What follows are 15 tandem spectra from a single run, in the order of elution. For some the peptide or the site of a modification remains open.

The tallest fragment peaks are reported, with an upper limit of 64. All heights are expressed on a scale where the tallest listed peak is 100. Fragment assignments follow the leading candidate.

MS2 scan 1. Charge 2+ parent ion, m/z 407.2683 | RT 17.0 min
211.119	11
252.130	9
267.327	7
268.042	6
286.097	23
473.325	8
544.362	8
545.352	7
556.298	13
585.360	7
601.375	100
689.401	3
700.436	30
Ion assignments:
y4: 473.33
y5 +A: 544.36
y6 +G: 601.38
y7 +V: 700.44
Top candidate: LVGAGLKR - 0.90
Theoretical neutral mass: 812.5232 Da; Precursor error: -1.4 ppm; Explained intensity: 63%; Bonds covered: 4 of 7

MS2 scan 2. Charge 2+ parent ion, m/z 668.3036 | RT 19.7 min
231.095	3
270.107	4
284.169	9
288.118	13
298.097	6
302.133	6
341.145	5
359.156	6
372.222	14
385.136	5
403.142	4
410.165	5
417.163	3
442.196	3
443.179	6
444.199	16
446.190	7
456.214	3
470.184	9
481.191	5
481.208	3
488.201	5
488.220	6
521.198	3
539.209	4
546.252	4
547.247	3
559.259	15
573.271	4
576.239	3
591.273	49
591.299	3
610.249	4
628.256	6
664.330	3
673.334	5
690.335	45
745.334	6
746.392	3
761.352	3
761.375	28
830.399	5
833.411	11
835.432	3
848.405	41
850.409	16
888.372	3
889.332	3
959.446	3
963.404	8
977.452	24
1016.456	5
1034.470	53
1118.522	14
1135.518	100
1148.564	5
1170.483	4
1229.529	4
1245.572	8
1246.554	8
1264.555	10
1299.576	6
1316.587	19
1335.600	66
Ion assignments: none
Top candidate: unassigned

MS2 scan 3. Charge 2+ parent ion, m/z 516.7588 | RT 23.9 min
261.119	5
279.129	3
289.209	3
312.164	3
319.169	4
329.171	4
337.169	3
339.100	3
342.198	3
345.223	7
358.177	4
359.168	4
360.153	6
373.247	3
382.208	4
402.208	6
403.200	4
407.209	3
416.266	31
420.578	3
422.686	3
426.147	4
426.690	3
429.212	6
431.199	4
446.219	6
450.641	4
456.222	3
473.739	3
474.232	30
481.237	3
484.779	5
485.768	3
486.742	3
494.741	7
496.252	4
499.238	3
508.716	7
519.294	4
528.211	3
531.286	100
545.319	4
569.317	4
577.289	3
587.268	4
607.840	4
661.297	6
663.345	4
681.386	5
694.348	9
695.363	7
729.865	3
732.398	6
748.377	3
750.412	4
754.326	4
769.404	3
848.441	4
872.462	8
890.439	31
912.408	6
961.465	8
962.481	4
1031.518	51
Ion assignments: none
Top candidate: no peptide assigned

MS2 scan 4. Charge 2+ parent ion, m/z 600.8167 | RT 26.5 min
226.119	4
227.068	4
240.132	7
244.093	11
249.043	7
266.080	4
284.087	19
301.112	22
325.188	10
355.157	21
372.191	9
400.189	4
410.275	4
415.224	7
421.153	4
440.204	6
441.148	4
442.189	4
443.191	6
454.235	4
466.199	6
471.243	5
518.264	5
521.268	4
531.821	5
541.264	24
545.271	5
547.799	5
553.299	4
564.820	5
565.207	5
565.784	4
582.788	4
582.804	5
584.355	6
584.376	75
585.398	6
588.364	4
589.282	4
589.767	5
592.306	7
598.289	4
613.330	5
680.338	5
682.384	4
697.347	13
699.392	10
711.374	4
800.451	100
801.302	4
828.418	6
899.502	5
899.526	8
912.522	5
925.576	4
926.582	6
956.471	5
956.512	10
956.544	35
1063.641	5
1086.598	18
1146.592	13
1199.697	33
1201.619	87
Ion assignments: none
Top candidate: no reliable match
Several fragments fit a peptide of similar m/z: DQGVTDPQVLK [z=2] - b2 244.09, b3 301.11, y5 584.38, y7 800.45, y8 899.53, y9 956.54

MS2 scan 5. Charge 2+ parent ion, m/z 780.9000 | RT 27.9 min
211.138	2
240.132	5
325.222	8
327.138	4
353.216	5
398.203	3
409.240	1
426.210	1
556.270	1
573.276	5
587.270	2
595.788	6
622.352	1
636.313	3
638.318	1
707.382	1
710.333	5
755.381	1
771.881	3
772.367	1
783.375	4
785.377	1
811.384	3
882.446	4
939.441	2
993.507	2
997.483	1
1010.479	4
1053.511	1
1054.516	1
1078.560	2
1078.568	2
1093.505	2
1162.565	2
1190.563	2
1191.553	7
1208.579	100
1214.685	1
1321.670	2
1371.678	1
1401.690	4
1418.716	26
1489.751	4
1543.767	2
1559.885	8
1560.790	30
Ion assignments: none
Top candidate: no reliable match

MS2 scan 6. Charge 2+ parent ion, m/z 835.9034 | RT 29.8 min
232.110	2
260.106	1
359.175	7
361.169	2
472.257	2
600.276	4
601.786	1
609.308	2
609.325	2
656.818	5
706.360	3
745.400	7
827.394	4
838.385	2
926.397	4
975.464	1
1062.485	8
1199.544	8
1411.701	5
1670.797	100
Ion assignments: none
Top candidate: no reliable match

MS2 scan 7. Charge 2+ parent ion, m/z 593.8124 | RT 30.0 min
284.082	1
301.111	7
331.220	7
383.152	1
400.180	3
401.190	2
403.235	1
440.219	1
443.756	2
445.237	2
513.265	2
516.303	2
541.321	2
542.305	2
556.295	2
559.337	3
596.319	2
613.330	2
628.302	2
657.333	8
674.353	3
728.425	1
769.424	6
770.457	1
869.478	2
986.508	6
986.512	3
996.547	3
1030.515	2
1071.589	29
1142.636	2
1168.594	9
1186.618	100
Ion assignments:
y2 +RR: 331.22
y4 +DL: 559.34
y9: 1071.59
b6: 628.30
y4-H2O: 541.32
y4-NH3: 542.31
y5-NH3: 613.33
p: 1186.62
Top candidate: DQIEAADLRR - 0.25

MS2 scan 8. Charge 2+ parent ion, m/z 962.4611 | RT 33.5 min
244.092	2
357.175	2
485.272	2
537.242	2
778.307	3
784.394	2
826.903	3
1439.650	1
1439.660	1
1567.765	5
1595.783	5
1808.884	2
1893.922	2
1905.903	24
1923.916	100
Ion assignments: none
Top candidate: unassigned

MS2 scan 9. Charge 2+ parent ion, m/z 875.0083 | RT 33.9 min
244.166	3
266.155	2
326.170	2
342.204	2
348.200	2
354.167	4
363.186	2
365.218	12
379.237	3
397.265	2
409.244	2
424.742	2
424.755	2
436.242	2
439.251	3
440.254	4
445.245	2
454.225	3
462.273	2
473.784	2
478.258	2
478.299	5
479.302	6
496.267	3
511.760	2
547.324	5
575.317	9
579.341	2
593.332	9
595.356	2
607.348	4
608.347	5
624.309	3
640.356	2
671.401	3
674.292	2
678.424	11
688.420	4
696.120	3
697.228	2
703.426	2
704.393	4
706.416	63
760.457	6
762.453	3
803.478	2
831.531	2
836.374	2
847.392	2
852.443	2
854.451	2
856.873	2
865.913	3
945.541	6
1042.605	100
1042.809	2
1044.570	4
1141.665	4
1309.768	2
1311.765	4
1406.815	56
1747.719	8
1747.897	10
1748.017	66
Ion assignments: none
Top candidate: unassigned
Several fragments fit a peptide of similar m/z: IDLPPAVPPPPNAPKPK [z=2] - y2 244.17, b3 342.20, b6 607.35, b7 706.42, y10 1042.61, y13 1309.77, y14 1406.82

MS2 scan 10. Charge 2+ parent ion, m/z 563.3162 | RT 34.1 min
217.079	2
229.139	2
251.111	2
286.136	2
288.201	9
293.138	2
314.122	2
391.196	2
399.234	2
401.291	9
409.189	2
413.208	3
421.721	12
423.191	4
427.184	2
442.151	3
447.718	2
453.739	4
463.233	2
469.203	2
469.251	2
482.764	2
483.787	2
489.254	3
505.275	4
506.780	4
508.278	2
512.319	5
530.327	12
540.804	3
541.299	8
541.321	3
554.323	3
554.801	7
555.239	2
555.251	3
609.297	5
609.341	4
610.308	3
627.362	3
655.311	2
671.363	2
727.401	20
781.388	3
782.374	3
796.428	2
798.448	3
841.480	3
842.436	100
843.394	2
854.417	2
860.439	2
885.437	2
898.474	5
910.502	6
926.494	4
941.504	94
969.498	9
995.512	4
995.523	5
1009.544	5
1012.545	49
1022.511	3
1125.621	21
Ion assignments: none
Top candidate: not identified

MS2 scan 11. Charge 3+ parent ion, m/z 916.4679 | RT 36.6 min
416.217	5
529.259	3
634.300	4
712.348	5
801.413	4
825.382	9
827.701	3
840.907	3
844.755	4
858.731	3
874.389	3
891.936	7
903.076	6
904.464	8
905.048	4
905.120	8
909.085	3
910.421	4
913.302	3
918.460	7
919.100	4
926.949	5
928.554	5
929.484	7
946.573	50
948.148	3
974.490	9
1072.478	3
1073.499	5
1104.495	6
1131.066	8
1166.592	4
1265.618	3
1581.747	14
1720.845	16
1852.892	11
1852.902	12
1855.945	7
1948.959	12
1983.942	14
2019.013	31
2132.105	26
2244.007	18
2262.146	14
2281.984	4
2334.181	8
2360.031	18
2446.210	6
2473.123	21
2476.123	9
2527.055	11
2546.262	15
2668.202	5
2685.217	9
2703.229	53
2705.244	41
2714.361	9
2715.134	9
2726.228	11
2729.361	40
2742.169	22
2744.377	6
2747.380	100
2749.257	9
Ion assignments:
y19++: 904.46
b16: 1581.75
b19 +AEA: 1852.89
p: 2747.38
Top candidate: VNGIDTPWGAEDLAAAAEAGPDAVLVPK - 0.30; alternatively IGGALADAVTSNPTVKSFGAETREAER - 0.10
Different peptides fit this precursor.

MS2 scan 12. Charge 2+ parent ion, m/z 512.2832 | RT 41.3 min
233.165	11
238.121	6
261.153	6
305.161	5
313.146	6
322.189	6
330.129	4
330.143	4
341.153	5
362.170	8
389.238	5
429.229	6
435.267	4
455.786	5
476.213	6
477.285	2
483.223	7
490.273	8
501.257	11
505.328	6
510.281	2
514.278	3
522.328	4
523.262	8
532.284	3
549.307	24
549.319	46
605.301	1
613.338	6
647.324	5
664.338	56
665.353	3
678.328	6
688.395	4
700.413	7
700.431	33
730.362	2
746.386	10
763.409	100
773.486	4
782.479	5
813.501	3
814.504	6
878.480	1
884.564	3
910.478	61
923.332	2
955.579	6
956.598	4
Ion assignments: none
Top candidate: unassigned

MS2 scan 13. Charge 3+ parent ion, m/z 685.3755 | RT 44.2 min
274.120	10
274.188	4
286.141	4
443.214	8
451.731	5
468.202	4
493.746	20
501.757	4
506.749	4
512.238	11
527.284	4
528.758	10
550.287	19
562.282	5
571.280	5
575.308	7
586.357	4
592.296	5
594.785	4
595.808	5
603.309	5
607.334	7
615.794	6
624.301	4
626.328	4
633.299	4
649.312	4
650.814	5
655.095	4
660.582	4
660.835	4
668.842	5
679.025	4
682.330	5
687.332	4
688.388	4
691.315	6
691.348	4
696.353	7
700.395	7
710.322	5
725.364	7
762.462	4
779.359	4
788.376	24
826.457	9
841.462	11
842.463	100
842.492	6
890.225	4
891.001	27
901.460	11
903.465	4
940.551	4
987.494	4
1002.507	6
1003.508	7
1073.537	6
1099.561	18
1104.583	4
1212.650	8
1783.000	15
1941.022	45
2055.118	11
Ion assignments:
y5: 575.31
y6 +L: 688.39
y8 +PG: 842.46
y15++: 841.46
y16++ +V: 891.00
y17 +C(+57.02): 1941.02
b2 +IC(+57.02): 274.12
b8++: 493.75
b9 +L: 1099.56
b9++: 550.29
b10 +I: 1212.65
Top candidate: IC(+57.02)VC(+57.02)LRPSLIPGLEDALK - 0.90
Theoretical neutral mass: 2053.1064 Da; Precursor error: -0.8 ppm; Explained intensity: 46%; Bonds covered: 8 of 17

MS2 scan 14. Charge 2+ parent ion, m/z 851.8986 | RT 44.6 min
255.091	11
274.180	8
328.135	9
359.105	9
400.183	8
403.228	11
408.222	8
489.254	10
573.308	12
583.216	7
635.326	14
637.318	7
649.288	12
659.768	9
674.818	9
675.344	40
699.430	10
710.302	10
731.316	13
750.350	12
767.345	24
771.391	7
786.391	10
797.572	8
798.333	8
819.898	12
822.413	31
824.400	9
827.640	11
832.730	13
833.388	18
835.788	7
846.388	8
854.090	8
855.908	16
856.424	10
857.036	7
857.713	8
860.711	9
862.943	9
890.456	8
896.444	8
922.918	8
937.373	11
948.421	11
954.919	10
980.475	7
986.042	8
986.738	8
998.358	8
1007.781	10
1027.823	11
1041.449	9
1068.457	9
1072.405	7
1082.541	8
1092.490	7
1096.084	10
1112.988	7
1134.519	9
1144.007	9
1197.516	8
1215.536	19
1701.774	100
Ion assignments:
y3 +VER: 403.23
y7: 675.34
y8 +F: 822.41
y10 +DM: 1068.46
y11 +F: 1215.54
y13++ +GM(+15.99): 710.30
b6: 635.33
b7 +D: 750.35
y11-H2O: 1197.52
p-CH4SO++: 819.90
Top candidate: GLLGM(+15.99)FDMFSGGAVER - 0.90
Theoretical neutral mass: 1701.7855 Da; Precursor error: -1.7 ppm; Explained intensity: 22%; Bonds covered: 7 of 15

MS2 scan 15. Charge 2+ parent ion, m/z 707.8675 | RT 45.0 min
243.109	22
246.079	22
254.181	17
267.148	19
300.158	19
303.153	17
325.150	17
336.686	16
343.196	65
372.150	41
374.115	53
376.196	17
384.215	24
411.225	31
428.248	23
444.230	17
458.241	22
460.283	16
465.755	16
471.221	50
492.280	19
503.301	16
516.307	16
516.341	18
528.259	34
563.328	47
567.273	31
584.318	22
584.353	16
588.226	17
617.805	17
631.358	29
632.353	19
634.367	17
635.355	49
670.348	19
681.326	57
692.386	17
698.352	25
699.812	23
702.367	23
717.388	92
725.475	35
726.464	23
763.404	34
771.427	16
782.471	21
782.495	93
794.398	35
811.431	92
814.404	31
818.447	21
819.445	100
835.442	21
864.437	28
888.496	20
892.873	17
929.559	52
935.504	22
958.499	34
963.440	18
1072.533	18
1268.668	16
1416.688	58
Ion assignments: none
Top candidate: no reliable match

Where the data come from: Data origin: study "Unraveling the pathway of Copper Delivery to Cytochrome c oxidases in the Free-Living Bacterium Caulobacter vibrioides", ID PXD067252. Sample: Caulobacter vibrioides NA1000. Sample details: strain: NA1000; material: whole cells. Enzymatic digestion was performed using trypsin. Instrument | timsTOF Pro.